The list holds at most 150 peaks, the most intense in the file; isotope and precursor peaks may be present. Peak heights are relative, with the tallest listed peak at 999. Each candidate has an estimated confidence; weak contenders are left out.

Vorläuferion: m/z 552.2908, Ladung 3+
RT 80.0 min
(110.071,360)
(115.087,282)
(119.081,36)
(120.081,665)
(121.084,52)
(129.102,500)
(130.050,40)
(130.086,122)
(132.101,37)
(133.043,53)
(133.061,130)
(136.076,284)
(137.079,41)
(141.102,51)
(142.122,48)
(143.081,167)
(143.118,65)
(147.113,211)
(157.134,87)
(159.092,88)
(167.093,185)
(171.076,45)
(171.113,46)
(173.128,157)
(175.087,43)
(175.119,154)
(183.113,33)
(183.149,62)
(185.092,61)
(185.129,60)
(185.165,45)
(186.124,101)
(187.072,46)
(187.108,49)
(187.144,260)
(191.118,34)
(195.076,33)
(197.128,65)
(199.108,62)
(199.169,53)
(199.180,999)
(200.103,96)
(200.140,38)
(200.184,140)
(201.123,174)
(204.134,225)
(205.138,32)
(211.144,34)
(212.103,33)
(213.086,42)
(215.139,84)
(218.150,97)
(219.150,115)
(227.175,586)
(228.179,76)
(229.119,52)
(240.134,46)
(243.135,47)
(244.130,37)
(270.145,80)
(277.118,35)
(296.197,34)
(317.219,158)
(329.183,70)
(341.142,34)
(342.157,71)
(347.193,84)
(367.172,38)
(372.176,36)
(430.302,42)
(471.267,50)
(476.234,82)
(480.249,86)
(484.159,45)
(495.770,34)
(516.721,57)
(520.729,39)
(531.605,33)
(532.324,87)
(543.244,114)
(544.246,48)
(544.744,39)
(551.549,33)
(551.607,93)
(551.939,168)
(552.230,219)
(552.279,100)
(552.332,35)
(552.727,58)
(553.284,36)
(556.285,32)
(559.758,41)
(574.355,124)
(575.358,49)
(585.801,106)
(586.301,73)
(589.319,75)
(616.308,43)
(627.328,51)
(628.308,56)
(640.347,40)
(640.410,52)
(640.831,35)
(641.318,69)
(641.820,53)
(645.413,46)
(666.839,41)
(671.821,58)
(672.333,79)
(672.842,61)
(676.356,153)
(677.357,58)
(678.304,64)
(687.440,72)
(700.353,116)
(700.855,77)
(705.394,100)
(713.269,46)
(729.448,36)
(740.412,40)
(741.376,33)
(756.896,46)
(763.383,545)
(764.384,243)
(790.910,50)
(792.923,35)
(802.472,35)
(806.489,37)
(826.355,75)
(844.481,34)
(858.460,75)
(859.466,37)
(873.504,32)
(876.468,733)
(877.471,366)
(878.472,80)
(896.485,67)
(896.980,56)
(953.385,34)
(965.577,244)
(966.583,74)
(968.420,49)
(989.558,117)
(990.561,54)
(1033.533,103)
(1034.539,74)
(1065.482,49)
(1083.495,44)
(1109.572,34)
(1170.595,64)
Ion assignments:
* 147.113 = y1+
* 204.134 = y2+
* 317.219 = y3+
* 430.302 = y4+
* 574.355 = y6+
* 687.440 = y7+
* 802.472 = y8+
* 873.504 = y9+
* 1033.533 = y10+
* 1170.595 = y11+
* 585.801 = y11++
* 700.353 = y13++
* 756.896 = y14++
* 143.081 = b2+
* 968.420 = b9+
* 129.102 = y1-H2O+
* 130.086 = y1-NH3+
* 186.124 = y2-H2O+
* 187.108 = y2-NH3+
* 641.318 = y12-NH3++
* 115.087 = a2+
* 110.071 = immonium H
* 133.043 = immonium C(cam)
* 205.138 = y2+ isotope
* 575.358 = y6+ isotope
* 586.301 = y11++ isotope
* 641.820 = y12-NH3++ isotope
* 700.855 = y13++ isotope
* 1034.539 = y10+ isotope
Peptide candidates:
1. AAITQHC(cam)ADLGSLLGK (99%)
Chemical formula: C70H119N21O23S; Calculated monoisotopic mass: 1653.8508 Da; Precursor mass error: -0.2 ppm; Share of listed intensity explained: 22%; Cleavages seen: 12 of 15; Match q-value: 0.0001; From protein: Phospholipid-transporting ATPase IB (ATP8A2, C7EXK4)
Probable second peptide in the scan: LLLSSLEEAK, 2+, precursor 551.82. Ions: y2+ 218.150, b2+ 227.175, y3+ 347.193, y4+ 476.234, y5+ 589.319, y7+ 763.383, y8+ 876.468

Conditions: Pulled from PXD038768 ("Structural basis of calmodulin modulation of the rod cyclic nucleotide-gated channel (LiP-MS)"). Organism: Bos taurus. Sample details: material: rod outer segment membranes. The digestion used trypsin. Fragment spectra were generated by HCD and measured on Orbitrap Exploris 480.